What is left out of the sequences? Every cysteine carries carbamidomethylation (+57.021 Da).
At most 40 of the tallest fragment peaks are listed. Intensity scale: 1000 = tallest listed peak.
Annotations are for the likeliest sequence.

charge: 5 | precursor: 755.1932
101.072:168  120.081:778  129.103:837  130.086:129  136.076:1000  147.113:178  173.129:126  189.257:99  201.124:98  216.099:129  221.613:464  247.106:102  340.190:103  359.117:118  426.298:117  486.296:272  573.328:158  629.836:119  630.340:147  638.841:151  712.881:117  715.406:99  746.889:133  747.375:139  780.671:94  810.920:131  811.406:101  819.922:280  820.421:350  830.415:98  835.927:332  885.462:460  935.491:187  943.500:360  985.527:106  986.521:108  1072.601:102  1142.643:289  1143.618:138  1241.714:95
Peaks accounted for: 101.072 -> imm(Q), 120.081 -> imm(F), 129.103 -> y1-H2O, 130.086 -> y1-NH3, 136.076 -> imm(Y), 147.113 -> y1, 173.129 -> internal TV-CO, 201.124 -> internal TV, 216.099 -> internal SQ, 359.117 -> internal DEN, 486.296 -> y4, 573.328 -> y5, 629.836 -> b12-H2O 2+, 630.340 -> b12-NH3 2+, 638.841 -> b12 2+, 715.406 -> y7, 746.889 -> b14-H2O 2+, 747.375 -> b14-NH3 2+, 810.920 -> b15-H2O 2+, 811.406 -> b15-NH3 2+, 819.922 -> b15 2+, 820.421 -> b22 3+, 830.415 -> y8, 835.927 -> y16 2+, 885.462 -> y17 2+, 943.500 -> y9, 985.527 -> y19 2+, 1142.643 -> y11, 1241.714 -> y12
Proposed peptides:
* GKPIHHFLGTSTFSQYTVVDENAVAKIDAASPLEK isolated at M+1 (fairly confident)
Formula: C170H264N44O53 | Monoisotopic mass: 3769.9315 Da | Precursor neutral mass: 3770.930 Da (M+1 peak)

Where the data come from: Sample from Homo sapiens. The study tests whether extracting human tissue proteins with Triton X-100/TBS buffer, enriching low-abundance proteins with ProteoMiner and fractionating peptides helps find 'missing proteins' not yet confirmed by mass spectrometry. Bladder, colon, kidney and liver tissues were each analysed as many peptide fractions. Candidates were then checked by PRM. Recorded for this sample: material: liver tissue; method: LC-MS/MS, Q Exactive HF. Enzymatic digestion was performed using trypsin. Acquired with HCD fragmentation.